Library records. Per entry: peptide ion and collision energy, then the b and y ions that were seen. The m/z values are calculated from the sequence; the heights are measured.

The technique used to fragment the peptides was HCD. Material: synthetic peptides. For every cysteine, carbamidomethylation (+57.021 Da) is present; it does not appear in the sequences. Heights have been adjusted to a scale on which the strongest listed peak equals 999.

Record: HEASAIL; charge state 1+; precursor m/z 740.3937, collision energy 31
267.11;999 b2
338.15;290 b3
425.18;240 b4
496.22;649 b5
609.30;719 b6

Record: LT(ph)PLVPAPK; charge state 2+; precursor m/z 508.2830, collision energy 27
147.11;20 y1
244.17;140 y2
295.11;410 b2
315.20;10 y3
361.23;669 y7++
412.26;400 y4
505.24;20 b4
511.32;140 y5
624.41;140 y6
721.46;999 y7
902.47;10 y8

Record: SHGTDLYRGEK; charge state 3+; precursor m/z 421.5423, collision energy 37
147.11;200 y1
167.09;280 y3++
225.10;999 b2
276.16;20 y2
282.12;90 b3
326.67;20 y5++
333.18;100 y3
383.17;30 b4
383.22;140 y6++
440.73;60 y7++
489.28;100 y4
491.25;40 y8++
498.19;150 b5
519.76;70 y9++
611.28;20 b6
652.34;330 y5
765.43;170 y6
880.45;210 y7
1038.52;10 y9

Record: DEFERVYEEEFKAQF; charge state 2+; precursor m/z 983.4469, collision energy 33
166.09;70 y1
245.08;200 b2
294.14;190 y2
365.18;70 y3
392.15;50 b3
470.21;10 b7++
493.28;310 y4
521.19;20 b4
534.74;50 b8++
599.26;70 b9++
640.35;90 y5
663.78;40 b10++
677.29;160 b5
723.36;20 y11++
769.39;20 y6
776.36;130 b6
801.36;20 b12++
836.88;829 b13++
861.41;20 y13++
898.43;20 y7
900.91;210 b14++
925.93;30 y14++
939.42;210 b7
1068.46;300 b8
1190.54;10 y9
1197.51;370 b9
1326.55;999 b10
1473.62;709 b11
1601.71;240 b12
1672.75;80 b13

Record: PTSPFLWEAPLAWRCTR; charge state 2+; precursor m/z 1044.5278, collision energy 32
175.12;500 y1
565.80;500 y9++
901.96;999 y14++
945.48;500 y15++
958.47;500 b8
1029.50;500 b9
1130.59;999 y9

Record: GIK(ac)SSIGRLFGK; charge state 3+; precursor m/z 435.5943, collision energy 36
147.11;200 y1
171.11;230 b2
204.13;400 y2
258.14;260 b5++
339.21;50 y6++
341.22;110 b3
351.20;190 y3
395.75;180 y7++
439.27;230 y8++
464.29;80 y4
482.78;360 y9++
567.84;210 y10++
620.39;60 y5
677.41;999 y6
790.49;539 y7
877.53;739 y8
964.56;789 y9

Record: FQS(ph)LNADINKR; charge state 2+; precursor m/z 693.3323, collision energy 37
175.12;400 y1
276.13;300 b2
303.21;110 y2
323.19;10 y5++
358.71;40 y6++
415.73;80 y7++
417.26;200 y3
443.13;50 b3
472.27;20 y8++
530.34;679 y4
645.37;440 y5
716.40;609 y6
830.45;999 y7
943.53;509 y8
1110.53;30 y9

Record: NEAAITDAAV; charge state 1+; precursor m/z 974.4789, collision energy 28
244.09;240 b2
260.16;10 y3
315.13;450 b3
386.17;999 b4
476.24;60 y5
499.25;260 b5
589.32;30 y6
600.30;100 b6
715.33;130 b7
786.36;200 b8
857.40;130 b9

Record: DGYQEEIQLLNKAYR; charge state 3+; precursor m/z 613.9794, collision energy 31
173.06;94 b2
175.12;177 y1
326.18;73 y5++
336.12;177 b3
338.18;94 y2
382.72;52 y6++
409.22;177 y3
439.27;114 y7++
464.18;31 b4
503.30;219 y8++
537.31;125 y4
559.84;333 y9++
593.22;31 b5
624.36;406 y10++
651.36;385 y5
688.88;999 y11++
722.26;21 b6
752.91;552 y12++
764.44;437 y6
834.44;83 y13++
862.95;31 y14++
877.53;343 y7
1005.58;323 y8
1118.67;94 y9
1247.71;62 y10
1376.75;21 y11

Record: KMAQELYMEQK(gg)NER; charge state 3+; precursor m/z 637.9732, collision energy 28
175.12;290 y1
304.16;140 y2
418.20;559 y3
524.75;260 y7++
588.28;420 b5
606.28;300 y8++
660.34;689 y4
701.37;879 b6
788.40;749 y5
826.89;200 y12++
864.43;999 b7
892.41;140 y13++
917.44;809 y6
995.47;450 b8
1048.48;509 y7
1124.51;220 b9
1211.55;320 y8

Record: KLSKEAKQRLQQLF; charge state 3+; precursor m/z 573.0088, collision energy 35
166.09;999 y1
242.19;82 b2
279.17;213 y2
329.22;66 b3
393.25;33 b7++
407.23;16 y3
457.31;33 b4
535.33;131 b9++
566.34;16 y9++
586.36;33 b5
591.87;131 b10++
655.90;622 b11++
657.39;49 b6
694.90;33 y11++
719.93;704 b12++
738.42;147 y12++
776.47;197 b13++
785.49;49 b7
794.96;98 y13++
804.47;33 y6
932.53;49 y7
1131.66;16 y9

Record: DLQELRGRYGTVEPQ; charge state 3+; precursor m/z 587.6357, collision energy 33
147.08;200 y1
229.12;30 b2
244.13;669 y2
484.77;10 b8++
645.33;130 b11++
694.87;190 b12++
702.87;30 y12++
759.39;999 b13++
766.89;30 y13++
807.92;40 b14++

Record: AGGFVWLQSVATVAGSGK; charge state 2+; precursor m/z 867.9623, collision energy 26
147.11;20 y1
186.09;40 b3
204.13;100 y2
291.17;70 y3
333.16;609 b4
348.19;280 y4
419.22;440 y5
432.22;749 b5
502.77;20 y11++
518.29;150 y6
559.31;10 y12++
618.30;589 b6
619.34;330 y7
652.35;110 y13++
690.38;599 y8
701.89;130 y14++
731.39;539 b7
775.42;10 y15++
789.45;260 y9
832.44;20 y17++
859.45;360 b8
876.48;779 y10
946.48;70 b9
1004.54;999 y11
1045.55;50 b10
1116.58;50 b11
1117.62;829 y12
1217.63;10 b12
1303.70;979 y13
1316.70;20 b13
1387.74;10 b14
1402.77;150 y14